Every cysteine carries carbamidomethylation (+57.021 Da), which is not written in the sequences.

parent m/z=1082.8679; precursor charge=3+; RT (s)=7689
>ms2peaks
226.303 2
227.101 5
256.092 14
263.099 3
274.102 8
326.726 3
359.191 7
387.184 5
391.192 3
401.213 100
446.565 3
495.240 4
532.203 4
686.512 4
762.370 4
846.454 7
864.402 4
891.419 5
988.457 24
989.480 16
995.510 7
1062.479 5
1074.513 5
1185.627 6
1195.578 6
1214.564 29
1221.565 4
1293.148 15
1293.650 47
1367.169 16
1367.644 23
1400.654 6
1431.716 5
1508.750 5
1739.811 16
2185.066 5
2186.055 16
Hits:
1. GTDIQFPVGAIHRDPELWPEPEVFDPER (fairly confident)
Mods: none; Precursor error: +1.1 ppm; Intensity explained: 55%; Bond coverage: 11 of 27; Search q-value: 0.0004; Source protein: CYP3A (MEDL_13634, A0A8S3QVL4); Species: Mytilus edulis; Precursor neutral mass: 3245.582 Da; Order not shown by the fragments: G1-D3, Q5-F6, P7-I11, H12-D14, P15-L17, P19-E20, V23-D25, P26-R28
Peak assignments:
401.213  y3
1214.564  y10
988.457  y8
1739.811  y14
1293.148  y22 2+
256.092  b3-H2O
274.102  b3
359.191  a4
1400.654  y11
227.101  int. PE
1074.513  y17 2+
891.419  y7
387.184  b4
762.370  y6
263.099  int. FD

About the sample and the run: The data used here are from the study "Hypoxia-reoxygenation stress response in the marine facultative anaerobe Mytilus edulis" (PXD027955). Species sampled: Mytilus edulis. The study tests how isolated mitochondria of the blue mussel respond to acute hypoxia-reoxygenation stress (10 min anoxia then 15 min reoxygenation) compared with normoxic controls. Enriched mitochondrial phosphoproteins were analysed by label-free LC-MS/MS in five biological replicates per condition. Conditions of this sample: material: digestive gland mitochondria; extract: phosphoprotein enrichment; treatment: hypoxia-reoxygenation (10 min anoxia, 15 min reoxygenation). The proteins underwent trypsin digestion. The instrument in this experiment was Q Exactive.